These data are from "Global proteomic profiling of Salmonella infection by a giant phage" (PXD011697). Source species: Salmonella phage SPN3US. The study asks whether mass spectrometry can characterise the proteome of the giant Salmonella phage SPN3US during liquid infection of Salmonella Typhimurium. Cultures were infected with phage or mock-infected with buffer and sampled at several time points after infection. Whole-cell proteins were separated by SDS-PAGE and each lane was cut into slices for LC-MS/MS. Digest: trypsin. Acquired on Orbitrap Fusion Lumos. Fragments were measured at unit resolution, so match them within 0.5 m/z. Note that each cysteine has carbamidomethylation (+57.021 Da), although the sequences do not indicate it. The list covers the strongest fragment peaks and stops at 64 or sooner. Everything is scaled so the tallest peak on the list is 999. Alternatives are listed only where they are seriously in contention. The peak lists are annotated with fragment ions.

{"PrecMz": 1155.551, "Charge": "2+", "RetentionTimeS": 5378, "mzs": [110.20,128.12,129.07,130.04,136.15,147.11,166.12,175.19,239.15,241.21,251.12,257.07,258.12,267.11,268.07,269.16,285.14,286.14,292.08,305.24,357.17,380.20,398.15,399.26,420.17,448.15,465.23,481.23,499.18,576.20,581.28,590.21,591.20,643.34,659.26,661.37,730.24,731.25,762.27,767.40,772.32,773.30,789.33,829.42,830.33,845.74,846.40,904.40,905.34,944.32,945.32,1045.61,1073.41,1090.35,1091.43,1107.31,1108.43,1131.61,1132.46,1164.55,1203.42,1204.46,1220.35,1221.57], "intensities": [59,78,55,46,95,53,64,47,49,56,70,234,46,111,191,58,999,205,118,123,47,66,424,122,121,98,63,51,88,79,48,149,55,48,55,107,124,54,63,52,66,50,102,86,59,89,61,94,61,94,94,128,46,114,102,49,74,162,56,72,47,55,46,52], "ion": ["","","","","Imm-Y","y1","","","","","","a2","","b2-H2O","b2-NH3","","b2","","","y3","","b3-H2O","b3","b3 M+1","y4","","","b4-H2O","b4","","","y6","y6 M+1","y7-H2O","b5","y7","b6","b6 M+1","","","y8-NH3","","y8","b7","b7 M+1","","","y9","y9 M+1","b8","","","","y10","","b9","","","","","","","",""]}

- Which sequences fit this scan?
  FHLTCAVDYIWDQAGIDSAK
Confidence: 99%
Next best: none found

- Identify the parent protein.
  Nucleotide pyrophosphohydrolase (SPN3US_0235, G5DEX8), residues 200 to 219.

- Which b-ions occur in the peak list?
  b2, b3, b4, b5, b6, b7, b8 and b9.

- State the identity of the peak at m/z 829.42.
  The signal at m/z 829.42 is annotated b7: the first 7 residues (FHLTCAV), charge 1+.

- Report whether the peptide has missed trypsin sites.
  Missed cleavages: none.